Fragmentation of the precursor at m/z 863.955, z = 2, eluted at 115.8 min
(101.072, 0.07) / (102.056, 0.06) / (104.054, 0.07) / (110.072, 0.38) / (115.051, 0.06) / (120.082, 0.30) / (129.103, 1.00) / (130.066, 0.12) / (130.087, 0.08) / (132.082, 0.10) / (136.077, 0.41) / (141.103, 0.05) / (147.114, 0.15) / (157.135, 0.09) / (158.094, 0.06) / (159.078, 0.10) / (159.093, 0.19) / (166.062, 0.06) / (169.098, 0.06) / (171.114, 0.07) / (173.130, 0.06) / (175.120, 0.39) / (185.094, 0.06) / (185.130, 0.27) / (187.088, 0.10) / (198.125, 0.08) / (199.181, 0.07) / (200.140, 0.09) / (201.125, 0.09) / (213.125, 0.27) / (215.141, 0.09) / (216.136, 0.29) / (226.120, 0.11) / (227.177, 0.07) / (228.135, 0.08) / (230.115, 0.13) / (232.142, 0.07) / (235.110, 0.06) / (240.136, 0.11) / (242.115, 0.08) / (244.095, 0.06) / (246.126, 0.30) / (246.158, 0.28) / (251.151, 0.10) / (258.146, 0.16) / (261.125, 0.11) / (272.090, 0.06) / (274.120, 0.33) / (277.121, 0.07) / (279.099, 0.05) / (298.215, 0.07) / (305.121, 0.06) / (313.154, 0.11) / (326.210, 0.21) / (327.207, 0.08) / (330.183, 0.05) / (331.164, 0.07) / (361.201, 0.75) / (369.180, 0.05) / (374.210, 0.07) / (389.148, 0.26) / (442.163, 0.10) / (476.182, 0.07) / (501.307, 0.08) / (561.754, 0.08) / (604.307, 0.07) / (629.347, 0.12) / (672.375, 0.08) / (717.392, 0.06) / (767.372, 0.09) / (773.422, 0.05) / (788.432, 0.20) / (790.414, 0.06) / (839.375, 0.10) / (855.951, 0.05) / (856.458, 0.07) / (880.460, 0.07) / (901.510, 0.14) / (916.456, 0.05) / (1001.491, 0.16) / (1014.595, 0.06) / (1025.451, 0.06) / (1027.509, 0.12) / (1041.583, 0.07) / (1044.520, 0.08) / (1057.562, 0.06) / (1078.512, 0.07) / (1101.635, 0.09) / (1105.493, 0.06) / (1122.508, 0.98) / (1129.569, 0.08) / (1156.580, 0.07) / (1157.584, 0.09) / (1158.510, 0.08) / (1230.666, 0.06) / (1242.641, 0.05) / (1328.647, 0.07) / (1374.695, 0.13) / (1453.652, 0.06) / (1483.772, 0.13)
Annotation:
175.120,y1 +R
767.372,y6
880.460,y7 +L
1156.580,y9 +EF
1328.647,y11 +TA
185.130,b2 +LA
298.215,b3 +L
158.094,y1-NH3
157.135,a2
101.072,imm. Q
102.056,imm. E
120.082,imm. F
136.077,imm. Y
1157.584,y9 iso1
What it could be: {"LALTTAEFLAYQTER": "fairly high"}
Modified residues: none | Chemical formula: C78H123N19O25 | Calculated mass: 1725.8938 Da | Backbone bonds with an ion: 7 of 14 | Protein: V-type proton ATPase subunit B (VMA2, Q59PT0) | Location: 258-272 | Species: Candida albicans | Observed mass: 1725.895 Da

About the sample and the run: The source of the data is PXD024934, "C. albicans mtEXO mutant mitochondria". Source species: Candida albicans. Sample details: material: isolated mitochondria; extract: FASP trypsin digest. The protein sample was treated with trypsin for digestion. Fragmentation: HCD; instrument: LTQ Orbitrap Elite.